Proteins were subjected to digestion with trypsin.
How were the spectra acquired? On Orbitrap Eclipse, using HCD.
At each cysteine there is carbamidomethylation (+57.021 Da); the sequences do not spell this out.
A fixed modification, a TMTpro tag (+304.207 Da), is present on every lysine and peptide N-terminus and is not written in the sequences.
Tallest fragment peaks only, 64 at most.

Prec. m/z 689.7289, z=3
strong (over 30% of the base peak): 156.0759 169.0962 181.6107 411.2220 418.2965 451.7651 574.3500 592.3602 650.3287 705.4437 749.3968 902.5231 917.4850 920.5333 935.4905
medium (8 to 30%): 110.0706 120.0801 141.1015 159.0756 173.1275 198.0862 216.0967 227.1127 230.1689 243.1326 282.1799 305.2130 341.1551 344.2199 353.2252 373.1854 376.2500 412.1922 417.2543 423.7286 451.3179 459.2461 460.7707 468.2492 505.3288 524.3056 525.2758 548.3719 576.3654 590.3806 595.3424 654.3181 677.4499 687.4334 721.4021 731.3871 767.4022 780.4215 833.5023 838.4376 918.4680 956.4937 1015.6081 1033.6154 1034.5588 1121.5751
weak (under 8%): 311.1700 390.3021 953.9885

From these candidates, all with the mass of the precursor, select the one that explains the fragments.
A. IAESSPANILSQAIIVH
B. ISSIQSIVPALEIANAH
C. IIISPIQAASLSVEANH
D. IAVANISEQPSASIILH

The answer is B, ISSIQSIVPALEIANAH. Matched b and y ions per candidate: 2 for A, 18 for B, 3 for C and 2 for D.

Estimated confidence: near certain
Assignments:
110.0706: H immonium
141.1015: internal-PA-CO
156.0759: y1
169.0962: internal-PA
198.0862: y4-NH3(2+)
216.0967: internal-QS
227.1127: y2
243.1326: internal-LE
282.1799: internal-PAL
305.2130: whole tag
341.1551: y3
390.3021: a1
411.2220: internal-PALE
412.1922: y4
418.2965: b1
459.2461: y9-H2O(2+)
468.2492: y9(2+)
505.3288: b2
524.3056: internal-PALEI
525.2758: y5
574.3500: b3-H2O
592.3602: b3
595.3424: internal-PALEIA
654.3181: y6
677.4499: a4
687.4334: b4-H2O
705.4437: b4
749.3968: y7-H2O
767.4022: y7
833.5023: b5
838.4376: y8
902.5231: b6-H2O
917.4850: y9-H2O
918.4680: y9-NH3
920.5333: b6
935.4905: y9
1015.6081: b7-H2O
1033.6154: b7
1034.5588: y10